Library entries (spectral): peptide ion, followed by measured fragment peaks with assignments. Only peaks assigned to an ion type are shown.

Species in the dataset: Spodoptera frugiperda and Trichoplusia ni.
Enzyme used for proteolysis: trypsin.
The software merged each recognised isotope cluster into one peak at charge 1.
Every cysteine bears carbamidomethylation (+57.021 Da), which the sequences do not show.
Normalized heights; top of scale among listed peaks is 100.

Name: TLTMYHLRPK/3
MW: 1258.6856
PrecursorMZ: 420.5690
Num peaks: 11
129.102 42 y1-H2O
130.086 29 y1-NH3
136.076 38 imm(Y)
147.113 55 y1
187.144 100 a2
325.708 30 y5^2
407.244 13 y6^2
513.350 30 y4
650.413 29 y5
813.476 45 y6
1045.565 28 y8
Confidence: confident